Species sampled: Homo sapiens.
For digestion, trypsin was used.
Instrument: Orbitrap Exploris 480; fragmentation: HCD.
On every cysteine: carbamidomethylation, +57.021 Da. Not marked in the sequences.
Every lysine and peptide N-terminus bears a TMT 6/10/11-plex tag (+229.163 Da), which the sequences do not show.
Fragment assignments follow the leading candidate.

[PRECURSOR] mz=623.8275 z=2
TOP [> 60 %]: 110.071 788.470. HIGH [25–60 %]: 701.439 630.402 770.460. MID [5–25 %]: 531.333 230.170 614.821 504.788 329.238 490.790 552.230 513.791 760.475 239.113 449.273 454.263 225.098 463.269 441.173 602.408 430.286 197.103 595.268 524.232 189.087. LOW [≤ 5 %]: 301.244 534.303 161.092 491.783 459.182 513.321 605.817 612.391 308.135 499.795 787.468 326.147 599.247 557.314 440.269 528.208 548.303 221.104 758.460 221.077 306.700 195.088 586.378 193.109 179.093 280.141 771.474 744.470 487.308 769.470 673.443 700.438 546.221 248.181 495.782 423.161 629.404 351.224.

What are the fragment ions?
mz,ion
110.07,immonium H
161.09,internal TS-CO
189.09,internal TS
197.10,internal SH-CO
221.08,y2
221.10,internal HT-H2O
225.10,internal SH
230.17,cleaved tag
239.11,internal HT
301.24,a1
308.14,internal SHT-H2O
326.15,internal SHT
329.24,b1
430.29,b2
441.17,y4-H2O
454.26,b7-H2O++
459.18,y4
463.27,b7++
504.79,b8-H2O++
513.32,b3-H2O
513.79,b8++
528.21,y5-H2O
531.33,b3
548.30,b9-H2O++
557.31,b9++
599.25,y6-H2O
602.41,a4
612.39,b4-H2O
614.82,precursor-H2O++
630.40,b4
673.44,a5
701.44,b5
760.48,a6
770.46,b6-H2O
788.47,b6

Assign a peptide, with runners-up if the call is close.
* VTTVASHTSD	99%